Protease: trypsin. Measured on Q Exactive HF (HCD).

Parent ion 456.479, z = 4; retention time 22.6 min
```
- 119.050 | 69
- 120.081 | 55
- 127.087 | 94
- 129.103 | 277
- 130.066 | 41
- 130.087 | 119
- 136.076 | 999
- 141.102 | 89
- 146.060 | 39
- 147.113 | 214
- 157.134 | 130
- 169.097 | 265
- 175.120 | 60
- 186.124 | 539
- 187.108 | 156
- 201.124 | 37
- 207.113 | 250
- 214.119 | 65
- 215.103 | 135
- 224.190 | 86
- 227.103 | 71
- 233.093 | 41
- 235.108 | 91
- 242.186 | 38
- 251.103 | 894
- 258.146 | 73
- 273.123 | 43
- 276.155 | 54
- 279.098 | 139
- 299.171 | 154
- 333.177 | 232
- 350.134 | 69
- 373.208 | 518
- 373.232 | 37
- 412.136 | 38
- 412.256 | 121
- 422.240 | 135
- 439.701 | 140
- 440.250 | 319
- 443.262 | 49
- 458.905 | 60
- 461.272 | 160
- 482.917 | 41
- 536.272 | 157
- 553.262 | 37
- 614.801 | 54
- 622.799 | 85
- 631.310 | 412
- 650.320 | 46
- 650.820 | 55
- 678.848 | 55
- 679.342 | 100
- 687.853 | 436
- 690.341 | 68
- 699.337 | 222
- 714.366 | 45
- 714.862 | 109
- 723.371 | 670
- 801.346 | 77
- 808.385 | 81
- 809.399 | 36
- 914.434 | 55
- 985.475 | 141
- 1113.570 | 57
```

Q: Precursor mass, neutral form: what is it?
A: Evaluating 4 × (m/z − 1.00728) gives 1821.887 Da.

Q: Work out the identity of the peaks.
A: 147.113 y1 | 276.155 y2 | 333.177 y3 | 461.272 y4 | 690.341 y6 | 631.310 y11²⁺ | 687.853 y12²⁺ | 458.905 y12³⁺ | 723.371 y13²⁺ | 215.103 b2 | 129.103 y1-H2O | 130.087 y1-NH3 | 258.146 y2-H2O | 443.262 y4-H2O | 622.799 y11-NH3²⁺ | 678.848 y12-H2O²⁺ | 679.342 y12-NH3²⁺ | 714.366 y13-H2O²⁺ | 714.862 y13-NH3²⁺ | 187.108 a2 | 186.124 int(KG) | 201.124 int(IS) | 207.113 int(YA-CO) | 235.108 int(YA) | 251.103 int(DY-CO) | 279.098 int(DY) | 350.134 int(DYA) | 136.076 immonium Y

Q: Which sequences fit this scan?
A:
1. VDYAISREQANDKGEK	confident, 99%

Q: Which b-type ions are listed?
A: b2.

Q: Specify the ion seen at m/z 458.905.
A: m/z 458.905: y12³⁺, the last 12 residues (ISREQANDKGEK), charge 3+.

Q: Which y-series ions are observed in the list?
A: y1, y2, y3, y4, y6, y11, y12 and y13.